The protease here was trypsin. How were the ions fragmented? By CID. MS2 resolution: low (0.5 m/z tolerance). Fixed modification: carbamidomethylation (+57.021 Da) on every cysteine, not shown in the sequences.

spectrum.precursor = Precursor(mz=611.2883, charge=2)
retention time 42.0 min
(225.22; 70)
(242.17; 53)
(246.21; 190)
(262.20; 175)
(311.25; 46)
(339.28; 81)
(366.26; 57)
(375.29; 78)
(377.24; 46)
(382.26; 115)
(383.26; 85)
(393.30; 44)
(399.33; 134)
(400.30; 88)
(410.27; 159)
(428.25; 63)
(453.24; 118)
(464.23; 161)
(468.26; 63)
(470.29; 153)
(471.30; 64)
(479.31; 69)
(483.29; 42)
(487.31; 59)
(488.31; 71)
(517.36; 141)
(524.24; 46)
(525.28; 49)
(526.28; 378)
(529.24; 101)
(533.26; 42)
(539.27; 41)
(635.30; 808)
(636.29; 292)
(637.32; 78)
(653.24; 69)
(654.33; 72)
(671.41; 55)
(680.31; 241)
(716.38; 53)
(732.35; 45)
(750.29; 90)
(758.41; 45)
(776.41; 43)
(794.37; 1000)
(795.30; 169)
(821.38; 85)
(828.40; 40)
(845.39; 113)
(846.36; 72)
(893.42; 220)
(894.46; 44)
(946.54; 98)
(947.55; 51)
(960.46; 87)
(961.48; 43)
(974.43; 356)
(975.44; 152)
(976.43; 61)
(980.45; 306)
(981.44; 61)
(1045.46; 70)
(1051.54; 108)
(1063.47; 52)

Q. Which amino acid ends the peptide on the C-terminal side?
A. R (arginine).

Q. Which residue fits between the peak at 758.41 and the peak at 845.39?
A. gap=86.98; residue=serine (S); residue mass=87.03

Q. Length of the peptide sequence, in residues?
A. The peptide is 12 residues long.

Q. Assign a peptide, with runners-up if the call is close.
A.
* GLASVNESSDSR: 0.99

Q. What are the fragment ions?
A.
262.20	y2
377.24	y3
464.23	y4
680.31	y6
794.37	y7
893.42	y8
980.45	y9
1051.54	y10
526.28	y10++
242.17	b3
428.25	b5
671.41	b7
758.41	b8
845.39	b9
960.46	b10
533.26	y5-H2O
776.41	y7-H2O
517.36	y10-H2O++
311.25	b4-H2O
410.27	b5-H2O
524.24	b6-H2O
525.28	b6-NH3
654.33	b7-NH3
828.40	b9-NH3
795.30	y7 M+1
846.36	b9 M+1
894.46	y8 M+1
961.48	b10 M+1
981.44	y9 M+1

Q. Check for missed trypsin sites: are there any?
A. Zero missed sites.

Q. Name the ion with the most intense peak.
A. The peak at m/z 794.37 comes from y7, that is, the last 7 residues (NESSDSR), charge 1+.